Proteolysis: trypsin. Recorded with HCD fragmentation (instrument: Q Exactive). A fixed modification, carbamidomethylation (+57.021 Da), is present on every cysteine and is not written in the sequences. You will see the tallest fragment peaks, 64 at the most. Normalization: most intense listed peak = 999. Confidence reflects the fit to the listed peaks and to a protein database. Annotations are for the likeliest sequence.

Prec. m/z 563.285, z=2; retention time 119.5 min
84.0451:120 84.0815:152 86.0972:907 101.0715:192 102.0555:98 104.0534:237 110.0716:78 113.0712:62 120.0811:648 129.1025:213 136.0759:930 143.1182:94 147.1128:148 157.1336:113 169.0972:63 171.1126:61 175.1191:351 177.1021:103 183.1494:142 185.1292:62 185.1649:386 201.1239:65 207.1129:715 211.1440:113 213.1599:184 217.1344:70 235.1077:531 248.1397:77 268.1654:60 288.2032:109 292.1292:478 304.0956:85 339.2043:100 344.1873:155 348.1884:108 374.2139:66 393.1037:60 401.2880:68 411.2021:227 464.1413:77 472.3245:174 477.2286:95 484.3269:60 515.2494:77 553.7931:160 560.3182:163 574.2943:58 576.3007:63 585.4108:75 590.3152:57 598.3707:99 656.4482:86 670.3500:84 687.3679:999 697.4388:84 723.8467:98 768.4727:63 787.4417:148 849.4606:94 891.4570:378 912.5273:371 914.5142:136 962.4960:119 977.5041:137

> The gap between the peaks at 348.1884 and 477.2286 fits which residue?
The residue mass of glutamate (E) is 129.0426, which matches the gap of 129.0402.

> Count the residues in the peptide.
It contains 10 residues.

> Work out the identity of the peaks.
y1 +K = 147.1128, y3 +NS = 348.1884, y4 +E = 477.2286, y5 +L = 590.3152, y6 +P = 687.3679, y6++ = 344.1873, y8 +GF = 891.4570, y9 +A = 962.4960, b2 +YA = 235.1077, b3 +G = 292.1292, y1-H2O = 129.1025, a2 = 207.1129, int. PL-CO = 183.1494, int. PL = 211.1440, imm(E-H2O) = 84.0451, imm(K-NH3) = 84.0815, imm(L/I) = 86.0972, imm(E) = 102.0555, imm(F) = 120.0811, imm(Y) = 136.0759

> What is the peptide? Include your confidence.
YAGFPLENSK
Reliability: high, 99%

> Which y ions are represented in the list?
y1, y3, y4, y5, y6, y8 and y9.

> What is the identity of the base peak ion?
At m/z 687.3679: y6, corresponding to the last 6 residues (PLENSK), charge 1+.

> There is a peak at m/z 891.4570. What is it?
mz=891.4570; ion=y8; description=the last 8 residues (GFPLENSK), charge 1+

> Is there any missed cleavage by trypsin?
Zero missed sites.